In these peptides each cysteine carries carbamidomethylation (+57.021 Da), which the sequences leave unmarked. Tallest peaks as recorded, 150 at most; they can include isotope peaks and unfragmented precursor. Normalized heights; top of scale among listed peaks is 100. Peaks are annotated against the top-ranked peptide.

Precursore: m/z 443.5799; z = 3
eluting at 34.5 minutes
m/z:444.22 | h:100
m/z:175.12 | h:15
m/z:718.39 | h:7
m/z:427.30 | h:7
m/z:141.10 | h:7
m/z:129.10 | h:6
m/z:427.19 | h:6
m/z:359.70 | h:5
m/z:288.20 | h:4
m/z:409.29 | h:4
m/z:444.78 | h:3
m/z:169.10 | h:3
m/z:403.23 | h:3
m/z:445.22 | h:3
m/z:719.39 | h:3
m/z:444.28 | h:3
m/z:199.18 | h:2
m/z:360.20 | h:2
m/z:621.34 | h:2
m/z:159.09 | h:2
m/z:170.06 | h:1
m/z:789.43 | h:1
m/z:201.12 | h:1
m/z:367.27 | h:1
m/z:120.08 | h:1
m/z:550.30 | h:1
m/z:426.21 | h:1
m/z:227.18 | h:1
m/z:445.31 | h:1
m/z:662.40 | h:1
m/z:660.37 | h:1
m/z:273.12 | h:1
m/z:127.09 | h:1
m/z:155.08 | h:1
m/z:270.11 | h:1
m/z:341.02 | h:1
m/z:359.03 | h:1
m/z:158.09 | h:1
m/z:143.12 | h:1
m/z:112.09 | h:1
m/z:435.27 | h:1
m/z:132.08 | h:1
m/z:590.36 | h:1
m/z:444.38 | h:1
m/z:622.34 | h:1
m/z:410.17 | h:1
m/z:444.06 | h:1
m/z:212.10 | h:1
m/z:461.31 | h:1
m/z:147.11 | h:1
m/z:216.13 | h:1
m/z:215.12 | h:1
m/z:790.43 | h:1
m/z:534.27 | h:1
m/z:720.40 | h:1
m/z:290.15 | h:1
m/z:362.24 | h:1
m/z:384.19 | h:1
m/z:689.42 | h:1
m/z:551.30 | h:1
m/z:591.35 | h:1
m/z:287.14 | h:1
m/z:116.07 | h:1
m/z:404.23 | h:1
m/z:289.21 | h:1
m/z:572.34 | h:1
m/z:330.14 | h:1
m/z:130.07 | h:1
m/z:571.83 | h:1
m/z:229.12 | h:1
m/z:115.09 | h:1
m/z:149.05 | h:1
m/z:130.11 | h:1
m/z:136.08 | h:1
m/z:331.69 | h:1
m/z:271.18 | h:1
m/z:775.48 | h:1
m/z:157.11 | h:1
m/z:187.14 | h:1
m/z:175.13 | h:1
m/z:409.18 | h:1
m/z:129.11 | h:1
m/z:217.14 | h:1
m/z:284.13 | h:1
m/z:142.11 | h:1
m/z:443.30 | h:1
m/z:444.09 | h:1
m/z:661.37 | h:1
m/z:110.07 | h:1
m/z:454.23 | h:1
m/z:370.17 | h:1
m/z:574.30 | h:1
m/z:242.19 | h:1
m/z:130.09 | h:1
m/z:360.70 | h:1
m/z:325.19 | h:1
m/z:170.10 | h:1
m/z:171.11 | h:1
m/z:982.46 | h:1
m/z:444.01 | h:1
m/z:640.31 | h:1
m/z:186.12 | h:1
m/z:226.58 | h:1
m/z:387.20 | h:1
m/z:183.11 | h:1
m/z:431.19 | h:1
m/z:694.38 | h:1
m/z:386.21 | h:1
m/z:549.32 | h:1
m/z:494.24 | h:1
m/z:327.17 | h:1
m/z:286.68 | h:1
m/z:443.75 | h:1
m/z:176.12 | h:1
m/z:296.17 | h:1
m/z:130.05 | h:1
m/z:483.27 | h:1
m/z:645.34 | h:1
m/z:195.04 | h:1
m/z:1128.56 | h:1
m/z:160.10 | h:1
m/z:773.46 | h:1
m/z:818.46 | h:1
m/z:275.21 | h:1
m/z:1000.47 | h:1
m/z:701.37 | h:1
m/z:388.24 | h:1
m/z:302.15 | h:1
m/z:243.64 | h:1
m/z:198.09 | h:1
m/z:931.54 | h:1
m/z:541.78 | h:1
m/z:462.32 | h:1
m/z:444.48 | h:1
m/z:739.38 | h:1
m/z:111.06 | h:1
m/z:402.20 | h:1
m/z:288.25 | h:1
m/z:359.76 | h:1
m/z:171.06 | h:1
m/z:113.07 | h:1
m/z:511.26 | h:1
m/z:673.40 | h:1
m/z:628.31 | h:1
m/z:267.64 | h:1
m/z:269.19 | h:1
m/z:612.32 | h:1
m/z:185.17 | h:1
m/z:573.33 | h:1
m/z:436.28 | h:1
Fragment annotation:
mz,ion
147.11,y1 +K
275.21,y2 +K
362.24,y3 +S
461.31,y4 +V
590.36,y5 +E
689.42,y6 +V
818.46,y7 +E
931.54,y8 +L
571.83,y10^2 +PN
511.26,b4
640.31,b5 +E
739.38,b6 +V
129.10,y1-H2O
130.09,y1-NH3
443.30,y4-H2O
572.34,y5-H2O
573.33,y5-NH3
286.68,y5-H2O^2
494.24,b4-NH3
159.09,immonium W
160.10,immonium W isotope
462.32,y4 isotope
Shortlist:
- WPNLEVEVSKK, 90%
Modifications: none
Chemical formula: C61H97N15O18
Calculated monoisotopic mass: 1327.7136 Da
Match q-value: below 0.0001

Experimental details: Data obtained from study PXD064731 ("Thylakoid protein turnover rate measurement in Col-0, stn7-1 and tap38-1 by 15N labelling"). The sample was sourced from Arabidopsis thaliana. The study asks how state transitions affect thylakoid protein turnover in Arabidopsis. In vivo 15N labelling was used to measure turnover rates in wild type Col-0 and in stn7-1 and tap38-1 knockout mutants, which are locked in State I and State II respectively. Only two wild-type runs, at labelling time points T0 and T1, are present here. Proteolysis: trypsin. The instrument was Orbitrap Exploris 240, and the fragmentation method was HCD.